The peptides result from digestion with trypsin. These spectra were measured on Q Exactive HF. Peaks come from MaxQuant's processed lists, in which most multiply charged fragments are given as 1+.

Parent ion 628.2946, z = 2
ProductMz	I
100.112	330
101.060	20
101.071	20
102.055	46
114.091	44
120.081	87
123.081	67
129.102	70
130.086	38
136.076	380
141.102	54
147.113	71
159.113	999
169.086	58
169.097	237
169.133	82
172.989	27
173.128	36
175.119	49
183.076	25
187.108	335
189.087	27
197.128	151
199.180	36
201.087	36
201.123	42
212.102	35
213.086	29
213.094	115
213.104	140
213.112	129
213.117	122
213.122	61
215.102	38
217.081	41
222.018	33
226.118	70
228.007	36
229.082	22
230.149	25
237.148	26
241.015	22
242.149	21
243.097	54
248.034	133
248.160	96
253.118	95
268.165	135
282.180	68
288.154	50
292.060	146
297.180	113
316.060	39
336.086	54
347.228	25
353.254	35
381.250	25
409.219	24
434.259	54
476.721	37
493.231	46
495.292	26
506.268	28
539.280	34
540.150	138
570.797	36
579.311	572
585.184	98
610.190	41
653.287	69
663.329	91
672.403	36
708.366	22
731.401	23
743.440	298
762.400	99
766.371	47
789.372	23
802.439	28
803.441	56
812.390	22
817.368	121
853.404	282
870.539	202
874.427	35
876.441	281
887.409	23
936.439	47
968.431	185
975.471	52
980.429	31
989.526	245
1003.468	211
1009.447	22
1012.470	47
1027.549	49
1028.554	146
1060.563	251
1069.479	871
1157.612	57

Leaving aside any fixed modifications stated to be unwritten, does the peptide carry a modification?
None.

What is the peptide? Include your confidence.
SVTDSIRDEYA (prob. 0.99)

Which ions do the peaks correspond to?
{"102.055": "Imm-E", "136.076": "Imm-Y", "159.113": "a2", "169.097": "b2-H2O", "187.108": "b2", "253.118": "y2", "288.154": "b3", "493.231": "b9-H2O²⁺", "653.287": "y5", "766.371": "y6", "853.404": "y7", "874.427": "b8", "968.431": "y8", "975.471": "a9", "1003.468": "b9", "1069.479": "y9"}

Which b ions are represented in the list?
b2, b3, b8 and b9.

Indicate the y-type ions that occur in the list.
y2, y5, y6, y7, y8 and y9.

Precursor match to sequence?
The theoretical value, m/z 628.2937, yields a relative error of +1.5 ppm.